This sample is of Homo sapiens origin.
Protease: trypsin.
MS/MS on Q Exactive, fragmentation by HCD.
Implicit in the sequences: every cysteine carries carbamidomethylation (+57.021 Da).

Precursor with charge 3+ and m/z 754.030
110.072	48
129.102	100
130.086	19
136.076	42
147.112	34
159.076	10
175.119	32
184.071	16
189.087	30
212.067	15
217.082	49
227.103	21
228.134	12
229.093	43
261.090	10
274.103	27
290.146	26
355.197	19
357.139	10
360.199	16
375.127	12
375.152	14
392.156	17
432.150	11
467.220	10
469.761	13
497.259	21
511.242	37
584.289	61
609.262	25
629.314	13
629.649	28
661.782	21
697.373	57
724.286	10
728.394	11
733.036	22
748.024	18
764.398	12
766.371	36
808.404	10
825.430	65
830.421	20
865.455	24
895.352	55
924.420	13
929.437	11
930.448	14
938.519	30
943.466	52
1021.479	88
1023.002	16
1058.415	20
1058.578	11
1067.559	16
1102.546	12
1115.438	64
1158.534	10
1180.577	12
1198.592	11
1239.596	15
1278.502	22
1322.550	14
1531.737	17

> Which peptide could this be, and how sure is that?
#1 SEGTPEKPLYHPCVCTGSIK 0.99

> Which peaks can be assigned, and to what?
imm H (110.072) | y1-H2O (129.102) | y1-NH3 (130.086) | imm Y (136.076) | y1 (147.112) | a2 (189.087) | b2 (217.082) | b3 (274.103) | internal-PEK (355.197) | b4-H2O (357.139) | b4 (375.152) | y9^2 (511.242) | internal-PEKPLY (728.394) | prec-H2O^3 (748.024) | y7 (764.398) | y13^2 (766.371) | y14^2 (830.421) | y8 (924.420) | y16^2 (943.466) | y9 (1021.479) | b10 (1102.546) | y10 (1158.534) | b11 (1239.596) | y13 (1531.737)

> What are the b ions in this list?
b2, b3, b4, b10 and b11.